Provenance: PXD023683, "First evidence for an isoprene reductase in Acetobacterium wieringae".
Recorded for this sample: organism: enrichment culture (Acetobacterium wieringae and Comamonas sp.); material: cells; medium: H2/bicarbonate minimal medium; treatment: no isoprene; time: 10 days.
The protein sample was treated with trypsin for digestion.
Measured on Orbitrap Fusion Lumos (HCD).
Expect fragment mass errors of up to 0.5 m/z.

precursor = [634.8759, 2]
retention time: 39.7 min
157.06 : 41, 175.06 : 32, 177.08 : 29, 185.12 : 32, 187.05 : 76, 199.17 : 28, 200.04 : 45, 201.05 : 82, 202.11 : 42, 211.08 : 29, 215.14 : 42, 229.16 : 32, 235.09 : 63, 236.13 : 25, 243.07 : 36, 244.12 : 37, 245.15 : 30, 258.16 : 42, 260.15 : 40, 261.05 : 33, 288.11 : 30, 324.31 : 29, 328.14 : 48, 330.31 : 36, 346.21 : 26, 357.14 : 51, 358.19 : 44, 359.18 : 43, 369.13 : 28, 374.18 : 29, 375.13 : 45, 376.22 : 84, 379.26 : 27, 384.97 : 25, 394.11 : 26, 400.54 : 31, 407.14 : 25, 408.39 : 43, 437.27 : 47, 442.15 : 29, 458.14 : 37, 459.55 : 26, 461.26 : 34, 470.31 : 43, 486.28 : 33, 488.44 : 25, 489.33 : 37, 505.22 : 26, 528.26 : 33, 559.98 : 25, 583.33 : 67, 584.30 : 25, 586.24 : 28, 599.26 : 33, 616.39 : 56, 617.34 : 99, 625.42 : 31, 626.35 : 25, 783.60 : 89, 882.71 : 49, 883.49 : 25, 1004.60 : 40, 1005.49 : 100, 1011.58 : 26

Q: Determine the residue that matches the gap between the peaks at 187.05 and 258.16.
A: The match is alanine (A): gap 71.11, residue mass 71.04.

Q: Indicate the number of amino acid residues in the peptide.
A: Residues: 12.

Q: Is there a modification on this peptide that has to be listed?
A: No, none.

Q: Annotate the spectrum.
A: 187.05 -> b2, 258.16 -> b3, 260.15 -> y2, 369.13 -> b4-H2O, 442.15 -> y8^2+, 486.28 -> b5 or y4, 583.33 -> y5, 584.30 -> y5 iso1, 783.60 -> y7, 882.71 -> y8, 1011.58 -> y9

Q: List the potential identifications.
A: GEAEVSLPLLLK [99%]

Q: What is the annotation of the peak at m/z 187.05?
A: The identity of the m/z 187.05 peak is b2: the first 2 residues (GE), charge 1+.

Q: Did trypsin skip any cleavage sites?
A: Missed sites: 0.

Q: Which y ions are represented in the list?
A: y2, y5, y7, y8 and y9.

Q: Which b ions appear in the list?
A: b2 and b3.